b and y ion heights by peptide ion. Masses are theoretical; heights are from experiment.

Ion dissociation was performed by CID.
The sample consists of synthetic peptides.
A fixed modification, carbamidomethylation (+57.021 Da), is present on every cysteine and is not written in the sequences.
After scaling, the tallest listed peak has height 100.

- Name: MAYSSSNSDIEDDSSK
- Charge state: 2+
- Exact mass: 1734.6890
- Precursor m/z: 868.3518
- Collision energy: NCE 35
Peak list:
767.313	100 y14(2+)
680.273	68 y6
1196.491	65 y11
1283.523	63 y12
1370.555	59 y13
995.416	48 y9
1109.459	39 y10
793.357	38 y7
908.384	30 y8
551.231	30 y5
366.148	19 b3
1185.473	18 b11
1056.430	16 b10
802.832	15 y15(2+)
321.177	15 y3
943.346	13 b9
1533.619	13 y14
436.204	13 y4
828.319	12 b8
1415.527	11 b13
453.180	11 b4
741.287	10 b7
1300.500	9 b12
540.212	7 b5
685.781	6 y13(2+)
627.244	6 b6
1502.559	5 b14
642.265	4 y12(2+)
1589.591	4 b15
498.212	2 y9(2+)
598.749	2 y11(2+)
1604.656	1 y15
555.233	1 y10(2+)
//

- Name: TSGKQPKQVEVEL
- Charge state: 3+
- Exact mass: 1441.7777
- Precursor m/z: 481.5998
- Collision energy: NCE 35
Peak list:
656.349	100 b12(2+)
591.828	20 b11(2+)
542.293	7 b10(2+)
627.856	4 y11(2+)
261.145	2 y2
364.208	2 b7(2+)
588.324	2 y5
716.383	2 y6
189.087	1 b2
360.213	1 y3
471.269	1 y8(2+)
422.742	1 y7(2+)
502.262	1 b5
671.372	1 y12(2+)
535.298	1 y9(2+)
599.315	1 b6
599.346	1 y10(2+)
727.410	1 b7
941.530	1 y8
477.772	1 b9(2+)
489.255	1 y4
374.203	1 b4
954.537	1 b9
251.635	1 b5(2+)
855.468	1 b8
1182.648	1 b11
1069.589	1 y9
1083.579	1 b10
246.108	1 b3
//

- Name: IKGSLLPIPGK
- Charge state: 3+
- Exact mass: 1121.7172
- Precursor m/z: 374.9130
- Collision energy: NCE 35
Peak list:
306.708	100 b6(2+)
256.166	91 y5(2+)
511.324	87 y5
612.408	32 b6
301.187	10 y3
499.324	9 b5
411.776	8 b8(2+)
355.234	6 b7(2+)
312.708	2 y6(2+)
414.271	2 y4
242.186	1 b2
441.276	1 y9(2+)
250.166	1 b5(2+)
151.097	1 y3(2+)
386.240	1 b4
412.766	1 y8(2+)
147.113	1 y1
624.408	1 y6
369.250	1 y7(2+)
822.545	1 b8
709.461	1 b7
299.208	1 b3
204.134	1 y2
505.324	1 y10(2+)
460.302	1 b9(2+)
207.639	1 y4(2+)
//

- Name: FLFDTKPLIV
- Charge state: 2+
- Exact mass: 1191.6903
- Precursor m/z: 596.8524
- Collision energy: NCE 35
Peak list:
932.545	100 y8
261.160	37 b2
624.303	36 b5
538.313	31 b9(2+)
785.477	31 y7
1075.619	25 b9
670.450	18 y6
441.307	18 y4
752.398	16 b6
962.535	15 b8
523.255	14 b4
523.318	14 y9(2+)
408.228	11 b3
569.402	10 y5
466.776	8 y8(2+)
231.170	4 y2
481.771	2 b8(2+)
1045.629	1 y9
344.254	1 y3
849.451	1 b7
425.229	1 b7(2+)
393.242	1 y7(2+)
285.205	1 y5(2+)
//

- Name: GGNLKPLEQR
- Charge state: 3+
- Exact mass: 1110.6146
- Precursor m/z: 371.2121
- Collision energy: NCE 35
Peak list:
499.293	100 y8(2+)
385.730	81 y6(2+)
442.272	53 y7(2+)
321.682	43 y5(2+)
303.178	26 y2
432.220	25 y3
342.177	18 b4
340.708	13 b7(2+)
229.093	10 b3
642.357	10 y5
115.050	9 b2
405.229	6 b8(2+)
545.304	4 y4
470.272	4 b5
235.640	3 b5(2+)
527.804	3 y9(2+)
216.614	2 y3(2+)
175.119	2 y1
680.409	2 b7
284.166	1 b6(2+)
469.259	1 b9(2+)
567.325	1 b6
152.092	1 y2(2+)
273.156	1 y4(2+)
809.452	1 b8
770.452	1 y6
//

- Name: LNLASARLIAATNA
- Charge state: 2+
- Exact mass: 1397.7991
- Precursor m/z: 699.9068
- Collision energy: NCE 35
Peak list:
952.594	100 b9
1094.668	67 b11
1023.631	53 b10
655.383	49 b13(2+)
447.220	30 y5
1195.716	21 b12
305.146	21 y3
376.183	13 y4
839.510	13 b8
598.362	11 b12(2+)
547.838	10 b11(2+)
987.558	7 y10
560.304	6 y6
412.255	6 b4
726.426	5 b7
673.388	5 y7
1058.595	5 y11
512.319	5 b10(2+)
341.218	4 b3
829.489	4 y8
900.526	4 y9
586.343	4 y12(2+)
204.098	3 y2
570.325	2 b6
499.287	2 b5
228.134	2 b2
1171.679	2 y12
643.365	2 y13(2+)
476.801	1 b9(2+)
494.283	1 y10(2+)
420.259	1 b8(2+)
415.248	1 y8(2+)
1285.722	1 y13
363.716	1 b7(2+)
1309.759	1 b13
//

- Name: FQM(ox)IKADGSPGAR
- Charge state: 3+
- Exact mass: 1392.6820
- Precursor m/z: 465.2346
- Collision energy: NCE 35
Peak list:
559.785	100 y11(2+)
400.230	30 y4
276.134	14 b2
544.284	12 y6
425.710	10 b7(2+)
486.267	10 y10(2+)
200.619	9 y4(2+)
536.254	6 b4
623.814	6 y12(2+)
423.170	5 b3
497.737	4 b9(2+)
659.311	4 y7
730.348	4 y8
303.178	4 y3
487.262	4 y5
994.466	2 b9
368.197	2 b6(2+)
244.135	1 y5(2+)
664.349	1 b5
332.678	1 b5(2+)
546.263	1 b10(2+)
735.386	1 b6
850.413	1 b7
365.678	1 y8(2+)
175.119	1 y1
907.434	1 b8
858.443	1 y9
429.725	1 y9(2+)
246.156	1 y2
574.774	1 b11(2+)
330.159	1 y7(2+)
610.292	1 b12(2+)
272.646	1 y6(2+)
971.527	1 y10
1148.541	1 b11
1091.519	1 b10
152.092	1 y3(2+)
//

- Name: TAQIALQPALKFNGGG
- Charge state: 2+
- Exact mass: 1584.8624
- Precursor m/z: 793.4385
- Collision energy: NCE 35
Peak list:
860.462	100 y9
726.414	52 b7
727.412	34 b14(2+)
698.901	27 b13(2+)
755.922	26 b15(2+)
598.356	26 b6
1007.588	21 b10
1101.605	18 y11
988.521	17 y10
579.289	16 y6
707.396	15 y14(2+)
485.272	14 b5
1135.683	10 b11
1282.752	8 b12
1172.642	8 y12
692.373	7 y7
894.504	5 b9
414.235	5 b4
451.194	5 y5
1285.726	4 y13
641.880	4 b12(2+)
643.367	3 y13(2+)
301.151	2 b3
1413.785	2 y14
304.125	2 y4
551.306	2 y11(2+)
823.467	1 b8
568.345	1 b11(2+)
382.208	1 y8(2+)
1396.795	1 b13
1453.816	1 b14
//

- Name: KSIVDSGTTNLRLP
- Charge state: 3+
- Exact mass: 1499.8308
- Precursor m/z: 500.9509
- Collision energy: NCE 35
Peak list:
693.391	100 b13(2+)
612.383	69 y5
436.253	46 y8(2+)
385.256	44 y3
558.798	20 b11(2+)
479.769	19 y9(2+)
357.219	18 y6(2+)
636.849	17 b12(2+)
686.875	14 y13(2+)
788.415	13 b8
428.287	12 b4
445.235	11 b9(2+)
687.367	11 b7
306.695	10 y5(2+)
229.155	9 y2
394.711	8 b8(2+)
713.430	7 y6
543.314	7 b5
889.463	6 b9
630.346	5 b6
407.743	5 y7(2+)
871.500	4 y8
643.359	4 y12(2+)
329.218	3 b3
537.283	3 y10(2+)
1003.505	2 b10
216.134	2 b2
814.478	2 y7
498.340	1 y4
344.187	1 b7(2+)
272.160	1 b5(2+)
193.132	1 y3(2+)
958.532	1 y9
502.256	1 b10(2+)
1172.627	1 y11
165.113	1 b3(2+)
//

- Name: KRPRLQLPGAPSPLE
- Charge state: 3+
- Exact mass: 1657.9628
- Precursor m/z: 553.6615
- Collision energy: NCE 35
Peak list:
756.462	100 b14(2+)
651.394	39 b12(2+)
651.441	39 b5
358.197	25 y3
559.351	11 b10(2+)
495.322	11 b8(2+)
542.282	10 y5
261.145	2 y2
523.833	2 b9(2+)
446.796	2 b7(2+)
699.920	2 b13(2+)
538.357	2 b4
607.878	1 b11(2+)
445.229	1 y4
390.254	1 b6(2+)
613.319	1 y6
767.393	1 y8
779.500	1 b6
285.203	1 b2
670.341	1 y7
326.224	1 b5(2+)
382.256	1 b3
880.477	1 y9
892.584	1 b7
989.637	1 b8
1046.658	1 b9
1008.536	1 y10
//

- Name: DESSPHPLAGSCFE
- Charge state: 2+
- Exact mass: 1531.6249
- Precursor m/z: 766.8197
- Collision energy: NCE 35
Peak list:
693.293	100 b13(2+)
644.785	79 y12(2+)
1238.511	41 b12
670.250	36 y6
1114.499	34 y10
863.389	34 b8
934.427	32 b9
601.269	26 y11(2+)
295.129	23 y2
1078.480	23 b11
1201.531	22 y11
880.387	22 y8
653.253	18 b6
599.213	14 y5
455.159	12 y3
991.448	11 b10
1288.563	10 y12
557.753	10 y10(2+)
619.759	9 b12(2+)
709.306	7 y13(2+)
245.077	7 b2
1385.579	7 b13
332.109	6 b3
750.305	6 b7
542.192	6 y4
1017.446	5 y9
419.141	3 b4
783.334	2 y7
516.194	2 b5
432.198	1 b8(2+)
496.228	1 b10(2+)
375.656	1 b7(2+)
467.717	1 b9(2+)
//